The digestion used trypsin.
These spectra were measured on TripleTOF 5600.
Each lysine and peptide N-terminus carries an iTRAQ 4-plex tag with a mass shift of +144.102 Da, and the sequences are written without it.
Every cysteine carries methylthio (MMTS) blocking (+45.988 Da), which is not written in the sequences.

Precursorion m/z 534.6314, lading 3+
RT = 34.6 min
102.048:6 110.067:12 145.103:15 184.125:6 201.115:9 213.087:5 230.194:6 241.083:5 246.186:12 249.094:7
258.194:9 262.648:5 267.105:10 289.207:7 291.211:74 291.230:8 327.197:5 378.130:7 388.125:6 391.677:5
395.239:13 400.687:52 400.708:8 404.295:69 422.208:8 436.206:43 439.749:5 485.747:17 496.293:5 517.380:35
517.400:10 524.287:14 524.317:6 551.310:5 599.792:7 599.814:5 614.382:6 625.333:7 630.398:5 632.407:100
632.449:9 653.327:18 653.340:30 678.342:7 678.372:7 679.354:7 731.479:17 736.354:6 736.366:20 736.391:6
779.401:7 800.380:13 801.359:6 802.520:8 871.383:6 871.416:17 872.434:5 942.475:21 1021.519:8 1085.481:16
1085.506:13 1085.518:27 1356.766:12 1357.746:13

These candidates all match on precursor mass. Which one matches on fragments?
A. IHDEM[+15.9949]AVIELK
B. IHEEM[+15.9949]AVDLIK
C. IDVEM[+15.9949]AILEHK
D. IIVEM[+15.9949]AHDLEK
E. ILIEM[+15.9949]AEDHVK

B - IHEEM[+15.9949]AVDLIK.

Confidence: high
Annotation: 230.194 [a1], 258.194 [b1], 262.648 [b3 2+], 267.105 [internal HE], 291.211 [y1], 400.687 [b5 2+], 404.295 [y2], 436.206 [b6 2+], 485.747 [b7 2+], 496.293 [a3], 517.380 [y3], 524.287 [b3], 599.792 [b9 2+], 632.407 [y4], 653.340 [b4], 731.479 [y5], 800.380 [b5], 802.520 [y6], 871.416 [b6], 1085.506 [b8]